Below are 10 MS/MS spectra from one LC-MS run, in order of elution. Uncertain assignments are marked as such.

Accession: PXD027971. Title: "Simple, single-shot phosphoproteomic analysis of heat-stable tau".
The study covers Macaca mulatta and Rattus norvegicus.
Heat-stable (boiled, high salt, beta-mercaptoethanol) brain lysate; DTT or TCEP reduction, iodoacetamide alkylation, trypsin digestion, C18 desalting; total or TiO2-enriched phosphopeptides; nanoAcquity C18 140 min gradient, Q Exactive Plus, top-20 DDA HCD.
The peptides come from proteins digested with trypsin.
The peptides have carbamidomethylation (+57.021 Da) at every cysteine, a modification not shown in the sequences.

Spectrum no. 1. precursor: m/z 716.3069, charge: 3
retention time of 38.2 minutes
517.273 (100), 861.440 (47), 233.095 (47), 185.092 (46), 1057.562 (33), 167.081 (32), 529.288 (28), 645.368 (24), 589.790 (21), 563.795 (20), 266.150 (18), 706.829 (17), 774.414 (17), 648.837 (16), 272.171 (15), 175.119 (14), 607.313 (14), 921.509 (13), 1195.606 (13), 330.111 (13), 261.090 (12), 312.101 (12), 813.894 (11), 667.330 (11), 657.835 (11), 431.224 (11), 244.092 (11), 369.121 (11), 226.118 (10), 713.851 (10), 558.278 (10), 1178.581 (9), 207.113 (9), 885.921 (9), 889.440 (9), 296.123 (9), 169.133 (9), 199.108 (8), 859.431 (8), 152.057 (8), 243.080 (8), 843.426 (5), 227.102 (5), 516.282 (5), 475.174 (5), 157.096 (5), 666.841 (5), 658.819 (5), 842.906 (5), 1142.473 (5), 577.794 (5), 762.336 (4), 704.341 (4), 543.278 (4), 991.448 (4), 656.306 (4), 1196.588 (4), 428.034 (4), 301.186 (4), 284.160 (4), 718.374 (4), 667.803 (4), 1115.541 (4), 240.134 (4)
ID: EMSGSNETSS[Phospho]PVSEKPSASR (0.95)
Order not shown by the fragments: E1-M2, S3-E7, S9-S10, P11-V12, P16-S19
Marked peaks: int. PS-28 at 157.096, int. PS-18 at 167.081, y1 at 175.119, int. PS at 185.092, a2 at 233.095, b2-18 at 243.080, int. NE at 244.092, b2 at 261.090, int. PVS-18 at 266.150, int. PVS at 284.160, b3-18 at 330.111, y8(2+) at 431.224, y5 at 517.273, y10(2+) at 529.288, y11-98(2+) at 563.795, y12-98(2+) at 607.313, y6 at 645.368, y12(2+) at 656.306, y13-98(2+) at 657.835, y13(2+) at 706.829, y14-18(2+) at 762.336, y7 at 774.414, y8-18 at 843.426, y8 at 861.440, y10 at 1057.562

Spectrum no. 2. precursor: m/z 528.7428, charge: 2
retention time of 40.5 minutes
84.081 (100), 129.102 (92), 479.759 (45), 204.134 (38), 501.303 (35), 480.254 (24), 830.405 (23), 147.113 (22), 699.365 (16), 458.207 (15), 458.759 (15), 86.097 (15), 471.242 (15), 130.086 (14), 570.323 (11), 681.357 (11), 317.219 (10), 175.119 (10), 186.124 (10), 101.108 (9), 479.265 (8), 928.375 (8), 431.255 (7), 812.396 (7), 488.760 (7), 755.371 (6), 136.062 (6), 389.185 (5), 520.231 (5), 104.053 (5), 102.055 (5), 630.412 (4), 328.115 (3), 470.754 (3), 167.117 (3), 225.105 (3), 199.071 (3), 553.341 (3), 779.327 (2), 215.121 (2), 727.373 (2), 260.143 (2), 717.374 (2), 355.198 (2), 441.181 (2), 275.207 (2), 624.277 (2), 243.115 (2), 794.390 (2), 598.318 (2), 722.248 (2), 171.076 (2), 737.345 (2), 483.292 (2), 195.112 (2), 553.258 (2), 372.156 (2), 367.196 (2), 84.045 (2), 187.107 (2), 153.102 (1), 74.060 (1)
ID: KMES[Phospho]PSLGK (0.99)
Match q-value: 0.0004 | Source protein: G protein-regulated inducer of neurite outgrowth 1 (GPRIN1, H9FPJ5) | Organism: Macaca mulatta | Order not shown by the fragments: P5-S6
Marked peaks: imm. E-18 at 84.045, imm. K-17 at 84.081, imm. L/I at 86.097, a1 at 101.108, imm. E at 102.055, imm. M at 104.053, y1-18 at 129.102, y1-17 at 130.086, y1 at 147.113, y2-18 at 186.124, y2-17 at 187.107, y2 at 204.134, b2-17 at 243.115, b2 at 260.143, y3 at 317.219, int. PSLG at 355.198, b3-17 at 372.156, b3 at 389.185, b4-98 at 458.207, p-98(2+) at 479.759, y5-18 at 483.292, y5 at 501.303, p-17(2+) at 520.231, y6-98 at 570.323, y7-98 at 699.365, b7-98 at 755.371, y7-18 at 779.327, b8-98 at 812.396, y8-98 at 830.405, y8 at 928.375

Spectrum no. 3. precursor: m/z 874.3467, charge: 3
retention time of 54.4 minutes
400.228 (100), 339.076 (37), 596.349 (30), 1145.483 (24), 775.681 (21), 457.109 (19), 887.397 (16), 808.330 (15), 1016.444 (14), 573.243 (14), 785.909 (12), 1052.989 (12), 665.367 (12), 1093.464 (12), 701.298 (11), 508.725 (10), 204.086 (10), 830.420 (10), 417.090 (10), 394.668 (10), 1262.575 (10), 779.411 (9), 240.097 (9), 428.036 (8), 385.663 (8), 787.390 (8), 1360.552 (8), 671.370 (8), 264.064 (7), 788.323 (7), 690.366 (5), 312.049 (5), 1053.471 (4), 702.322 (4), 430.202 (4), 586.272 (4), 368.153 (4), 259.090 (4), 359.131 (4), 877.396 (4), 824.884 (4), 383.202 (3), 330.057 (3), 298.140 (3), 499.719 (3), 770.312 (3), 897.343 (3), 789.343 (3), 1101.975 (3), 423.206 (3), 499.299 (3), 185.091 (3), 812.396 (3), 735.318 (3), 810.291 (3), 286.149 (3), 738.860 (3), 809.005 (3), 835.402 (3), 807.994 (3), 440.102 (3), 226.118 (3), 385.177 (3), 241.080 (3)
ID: REHYDSVEESS[Phospho]ESENS[Phospho]PVPQR (0.55); else REHYDSVEES[Phospho]SESENS[Phospho]PVPQR (0.35); else REHYDSVEESSES[Phospho]ENS[Phospho]PVPQR (0.05)
Marked peaks, taking the likeliest candidate: int. PQ at 226.118, int. EE-18 at 241.080, int. EE at 259.090, b2 at 286.149, y3-17 at 383.202, b6-18(2+) at 385.663, b6(2+) at 394.668, y3 at 400.228, b3 at 423.206, y4 at 499.299, b8-18(2+) at 499.719, b8(2+) at 508.725, b9(2+) at 573.243, b4 at 586.272, y5 at 596.349, y6-98 at 665.367, b5 at 701.298, b6-18 at 770.312, y7-98 at 779.411, b6 at 788.323, y7 at 877.396, b7 at 887.397, b8 at 1016.444, y9 at 1093.464, b9 at 1145.483

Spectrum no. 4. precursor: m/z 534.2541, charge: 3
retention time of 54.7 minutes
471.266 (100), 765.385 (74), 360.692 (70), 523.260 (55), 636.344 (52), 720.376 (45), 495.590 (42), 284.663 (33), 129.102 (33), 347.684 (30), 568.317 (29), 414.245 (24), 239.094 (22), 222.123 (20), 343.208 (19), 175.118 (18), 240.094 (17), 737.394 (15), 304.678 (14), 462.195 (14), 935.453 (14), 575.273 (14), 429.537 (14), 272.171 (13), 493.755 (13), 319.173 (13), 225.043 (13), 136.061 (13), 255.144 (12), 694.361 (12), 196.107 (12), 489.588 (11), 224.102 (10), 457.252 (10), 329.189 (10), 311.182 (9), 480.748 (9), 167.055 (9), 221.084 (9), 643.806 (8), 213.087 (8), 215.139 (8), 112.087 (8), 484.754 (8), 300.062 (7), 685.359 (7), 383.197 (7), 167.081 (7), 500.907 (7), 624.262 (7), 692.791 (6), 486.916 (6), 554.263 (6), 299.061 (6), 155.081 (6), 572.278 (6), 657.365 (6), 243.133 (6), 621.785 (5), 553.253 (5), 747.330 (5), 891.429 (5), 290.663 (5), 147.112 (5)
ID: GPRPDLETS[Phospho]PGAAPR (0.95)
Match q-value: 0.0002 | Order not shown by the fragments: G1-P2, P4-D5, T8-S9
Marked peaks: imm. R-17 at 112.087, b2 at 155.081, y1 at 175.118, b4-17(2+) at 196.107, int. PD at 213.087, int. LE-28 at 215.139, int. LE at 243.133, y2-17 at 255.144, y2 at 272.171, y6(2+) at 284.663, b3 at 311.182, y7-98(2+) at 319.173, y3 at 343.208, b7(2+) at 383.197, y4 at 414.245, y5 at 471.266, b5 at 523.260, y6 at 568.317, b6 at 636.344, a7 at 737.394, b7 at 765.385, b9-98 at 935.453

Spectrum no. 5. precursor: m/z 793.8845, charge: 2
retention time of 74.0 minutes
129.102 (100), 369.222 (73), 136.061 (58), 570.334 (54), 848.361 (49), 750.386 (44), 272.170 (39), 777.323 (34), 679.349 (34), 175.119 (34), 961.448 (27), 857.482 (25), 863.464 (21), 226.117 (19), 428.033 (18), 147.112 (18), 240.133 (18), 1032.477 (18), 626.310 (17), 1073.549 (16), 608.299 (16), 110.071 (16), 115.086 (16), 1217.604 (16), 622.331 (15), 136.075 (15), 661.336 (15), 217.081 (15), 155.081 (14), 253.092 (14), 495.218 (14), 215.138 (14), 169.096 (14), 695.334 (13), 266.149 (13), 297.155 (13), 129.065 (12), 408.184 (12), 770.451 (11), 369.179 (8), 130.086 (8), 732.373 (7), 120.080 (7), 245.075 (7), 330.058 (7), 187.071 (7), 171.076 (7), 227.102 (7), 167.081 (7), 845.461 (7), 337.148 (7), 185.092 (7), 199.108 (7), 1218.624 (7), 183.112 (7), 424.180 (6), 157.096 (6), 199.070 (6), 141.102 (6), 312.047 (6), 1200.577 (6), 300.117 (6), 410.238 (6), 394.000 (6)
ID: LSEGPAAIAGPSS[Phospho]PPR (0.85); else LSEGPAAIAGPS[Phospho]SPPR (0.15)
Order not shown by the fragments: L1-G4, P5-A6, G10-S13
Marked peaks, taking the likeliest candidate: y1 at 175.119, b2-18 at 183.112, int. GPA at 226.117, int. PAA at 240.133, y2 at 272.170, int. GPAA at 297.155, b4-18 at 369.179, y3 at 369.222, b7-18 at 608.299, y6-98 at 622.331, b7 at 626.310, y7-98 at 679.349, y8-98 at 750.386, y7 at 777.323, y8 at 848.361, y9-98 at 863.464, y9 at 961.448, y10 at 1032.477, y12 at 1200.577, b14-98 at 1217.604

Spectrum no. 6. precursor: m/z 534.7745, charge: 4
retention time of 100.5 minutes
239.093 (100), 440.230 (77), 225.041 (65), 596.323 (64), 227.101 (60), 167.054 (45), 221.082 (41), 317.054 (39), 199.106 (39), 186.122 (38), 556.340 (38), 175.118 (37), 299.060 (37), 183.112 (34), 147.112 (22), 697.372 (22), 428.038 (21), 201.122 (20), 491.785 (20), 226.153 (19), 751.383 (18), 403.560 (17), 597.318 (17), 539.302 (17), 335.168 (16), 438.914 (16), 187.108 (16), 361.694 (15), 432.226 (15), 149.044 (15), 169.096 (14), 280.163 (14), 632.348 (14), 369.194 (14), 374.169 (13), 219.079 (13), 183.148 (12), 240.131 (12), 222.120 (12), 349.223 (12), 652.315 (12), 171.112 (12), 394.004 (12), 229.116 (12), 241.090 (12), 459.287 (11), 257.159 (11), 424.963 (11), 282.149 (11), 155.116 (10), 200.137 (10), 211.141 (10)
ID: GKAPVHFVEPLS[Phospho]PTGVAGHR (0.90)
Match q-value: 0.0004 | Order not shown by the fragments: G1-K2, P4-P13, G18-H19
Marked peaks: b2-17 at 169.096, y1 at 175.118, b2 at 186.122, b3-17 at 240.131, b3 at 257.159, y3 at 369.194, y9-98(2+) at 432.226, y4 at 440.230, y5 at 539.302, y6 at 596.323, y7 at 697.372

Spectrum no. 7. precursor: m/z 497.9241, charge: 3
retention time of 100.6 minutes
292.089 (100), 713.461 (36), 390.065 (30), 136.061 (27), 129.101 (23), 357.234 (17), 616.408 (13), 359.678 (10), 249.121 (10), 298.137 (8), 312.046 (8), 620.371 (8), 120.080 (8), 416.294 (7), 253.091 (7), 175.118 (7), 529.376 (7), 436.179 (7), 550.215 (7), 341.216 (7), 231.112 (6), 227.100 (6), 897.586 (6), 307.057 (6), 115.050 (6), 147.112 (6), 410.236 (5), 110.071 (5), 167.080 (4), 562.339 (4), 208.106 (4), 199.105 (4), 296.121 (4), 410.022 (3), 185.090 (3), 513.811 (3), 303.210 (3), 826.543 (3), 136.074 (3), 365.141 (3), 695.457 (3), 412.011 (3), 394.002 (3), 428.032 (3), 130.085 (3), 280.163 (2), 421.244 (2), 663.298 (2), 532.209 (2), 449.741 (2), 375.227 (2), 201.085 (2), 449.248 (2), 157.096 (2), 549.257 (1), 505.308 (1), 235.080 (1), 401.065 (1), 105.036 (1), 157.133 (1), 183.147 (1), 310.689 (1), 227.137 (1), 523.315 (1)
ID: GGSS[Phospho]PEALPSLLKR (0.75); else GGS[Phospho]SPEALPSLLKR (0.20)
Source protein: Microtubule actin crosslinking factor 1 (MACF1, A0A5F7ZRN9) | Organism: Macaca mulatta
Marked peaks, taking the likeliest candidate: b2 at 115.050, y1 at 175.118, int. PEA at 298.137, y2 at 303.210, y6(2+) at 357.234, y3 at 416.294, y9-17(2+) at 505.308, y9(2+) at 513.811, y4 at 529.376, y10(2+) at 562.339, y5 at 616.408, y6-18 at 695.457, y6 at 713.461, y7 at 826.543, y8 at 897.586

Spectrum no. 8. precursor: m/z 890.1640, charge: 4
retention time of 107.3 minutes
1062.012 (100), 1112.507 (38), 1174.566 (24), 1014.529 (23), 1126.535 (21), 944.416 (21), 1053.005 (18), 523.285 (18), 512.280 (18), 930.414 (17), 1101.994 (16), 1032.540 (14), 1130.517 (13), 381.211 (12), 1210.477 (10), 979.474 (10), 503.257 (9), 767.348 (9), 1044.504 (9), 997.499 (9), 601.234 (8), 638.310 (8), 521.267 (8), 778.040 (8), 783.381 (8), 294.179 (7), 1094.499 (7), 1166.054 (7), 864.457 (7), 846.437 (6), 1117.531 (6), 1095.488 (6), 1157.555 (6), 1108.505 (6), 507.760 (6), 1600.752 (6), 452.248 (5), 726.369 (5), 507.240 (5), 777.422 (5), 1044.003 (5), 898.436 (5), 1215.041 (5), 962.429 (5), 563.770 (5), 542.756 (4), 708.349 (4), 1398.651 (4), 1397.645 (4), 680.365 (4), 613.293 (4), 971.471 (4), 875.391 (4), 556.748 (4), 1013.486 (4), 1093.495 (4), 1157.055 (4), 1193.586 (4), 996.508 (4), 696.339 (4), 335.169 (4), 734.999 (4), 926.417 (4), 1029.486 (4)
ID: AKTQT[Phospho]PPAS[Phospho]PAPQPTEERLPSSPVYEDAASFK (0.55); else AKTQT[Phospho]PPASPAPQPT[Phospho]EERLPSSPVYEDAASFK (0.20); else AKTQT[Phospho]PPASPAPQPTEERLPSS[Phospho]PVYEDAASFK (0.10); else AKT[Phospho]QTPPAS[Phospho]PAPQPTEERLPSSPVYEDAASFK (0.10)
Source protein: Src substrate cortactin (CTTN, A0A1D5RDP4) | Organism: Macaca mulatta
Marked peaks, taking the likeliest candidate: y2 at 294.179, y3 at 381.211, y4 at 452.248, b5-98 at 512.280, y5 at 523.285, y10(2+) at 563.770, int. PPAS[Phospho]PA at 601.234, int. PTEER at 613.293, y6 at 638.310, y19(3+) at 708.349, int. PTEERL at 726.369, y7 at 767.348, b8-98 at 777.422, y21(3+) at 783.381, b8 at 875.391, y16(2+) at 898.436, y8 at 930.414, b9-98 at 944.416, y18(2+) at 1013.486, y9 at 1029.486, y19-18(2+) at 1053.005, y19(2+) at 1062.012, b11-98 at 1112.507, y20-17(2+) at 1117.531, y10 at 1126.535, y21-17(2+) at 1166.054, y21(2+) at 1174.566, b11 at 1210.477, y13 at 1397.645, y13 isotope at 1398.651

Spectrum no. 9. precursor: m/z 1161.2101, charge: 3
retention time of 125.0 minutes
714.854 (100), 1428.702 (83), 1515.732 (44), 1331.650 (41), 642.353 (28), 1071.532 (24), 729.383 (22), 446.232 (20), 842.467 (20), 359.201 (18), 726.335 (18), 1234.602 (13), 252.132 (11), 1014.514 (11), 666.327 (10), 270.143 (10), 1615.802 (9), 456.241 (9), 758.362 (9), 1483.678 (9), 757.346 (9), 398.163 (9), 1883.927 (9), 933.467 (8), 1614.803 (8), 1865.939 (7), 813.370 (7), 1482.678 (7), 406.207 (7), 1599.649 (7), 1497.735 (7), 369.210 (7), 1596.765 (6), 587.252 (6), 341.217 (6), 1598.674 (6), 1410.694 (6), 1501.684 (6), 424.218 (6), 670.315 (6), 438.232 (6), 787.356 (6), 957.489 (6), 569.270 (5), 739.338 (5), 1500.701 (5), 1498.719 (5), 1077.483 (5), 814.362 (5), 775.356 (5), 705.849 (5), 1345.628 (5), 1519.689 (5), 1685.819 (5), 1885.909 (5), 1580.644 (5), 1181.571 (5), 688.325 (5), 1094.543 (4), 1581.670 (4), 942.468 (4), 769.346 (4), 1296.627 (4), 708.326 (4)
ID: SS[Phospho]PGLYTSPGQDSLQPTAVSPPYGGDISPVSPSR (0.40); else SSPGLYTS[Phospho]PGQDSLQPTAVSPPYGGDISPVSPSR (0.30); else S[Phospho]SPGLYTSPGQDSLQPTAVSPPYGGDISPVSPSR (0.15); else SSPGLYT[Phospho]SPGQDSLQPTAVSPPYGGDISPVSPSR (0.05)
Marked peaks, taking the likeliest candidate: int. PTA-18 at 252.132, int. PTA at 270.143, y3 at 359.201, int. PTAV at 369.210, int. PGQD at 398.163, b5-98 at 424.218, y4 at 446.232, int. PTAVS at 456.241, y6 at 642.353, y13(2+) at 666.327, b7-98 at 688.325, y14-18(2+) at 705.849, y14(2+) at 714.854, y7 at 729.383, y15(2+) at 758.362, b8-98 at 775.356, y8 at 842.467, y19-18(2+) at 933.467, y19(2+) at 942.468, y9 at 957.489, y10 at 1014.514, y11 at 1071.532, y12 at 1234.602, y26-17(2+) at 1296.627, y13 at 1331.650, y14-18 at 1410.694, y14 at 1428.702, y15-18 at 1497.735, y15 at 1515.732, b15-18 at 1580.644, b15 at 1598.674, y16 at 1614.803, y16 isotope at 1615.802, y19-18 at 1865.939, y19 at 1883.927

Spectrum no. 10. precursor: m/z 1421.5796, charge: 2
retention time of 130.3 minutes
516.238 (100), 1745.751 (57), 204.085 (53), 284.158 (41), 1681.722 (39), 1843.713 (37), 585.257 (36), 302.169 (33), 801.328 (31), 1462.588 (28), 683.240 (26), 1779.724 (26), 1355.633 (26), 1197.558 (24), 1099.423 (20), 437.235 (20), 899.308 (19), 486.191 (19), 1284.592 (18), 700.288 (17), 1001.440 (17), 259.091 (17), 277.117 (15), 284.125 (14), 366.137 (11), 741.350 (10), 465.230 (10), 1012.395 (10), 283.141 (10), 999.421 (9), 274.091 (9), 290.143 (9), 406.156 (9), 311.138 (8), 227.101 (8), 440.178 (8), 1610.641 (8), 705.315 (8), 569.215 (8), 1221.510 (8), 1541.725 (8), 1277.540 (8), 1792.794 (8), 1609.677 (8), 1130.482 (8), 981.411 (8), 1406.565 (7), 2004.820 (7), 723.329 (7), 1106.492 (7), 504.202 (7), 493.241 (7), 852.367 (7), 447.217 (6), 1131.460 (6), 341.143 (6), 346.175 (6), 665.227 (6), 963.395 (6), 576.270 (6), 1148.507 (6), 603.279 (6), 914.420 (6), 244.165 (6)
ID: TSLYFEEEPELEM[Oxidation]ESLTDS[Phospho]PEDR (0.99)
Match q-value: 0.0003 | Order not shown by the fragments: T1-L3, F5-E6, P9-E14, T17-D18, P20-E21, D22-R23
Marked peaks: int. EP at 227.101, int. EE at 259.091, int. FE at 277.117, int. YF-28 at 283.141, b3-18 at 284.158, y2 at 290.143, b3 at 302.169, int. YF at 311.138, int. FEE at 406.156, a4 at 437.235, int. YFE at 440.178, b4-18 at 447.217, b4 at 465.230, y4 at 516.238, y5-98 at 585.257, y5-18 at 665.227, y5 at 683.240, y6-98 at 700.288, b6-18 at 723.329, b6 at 741.350, y7-98 at 801.328, b7-18 at 852.367, y7 at 899.308, y8-98 at 914.420, b8-18 at 981.411, b8 at 999.421, y9-98 at 1001.440, y8 at 1012.395, y9 at 1099.423, y10-98 at 1130.482, y11-98 at 1277.540, y12-98 at 1406.565, y15-98 at 1745.751, y15-64 at 1779.724, y15 at 1843.713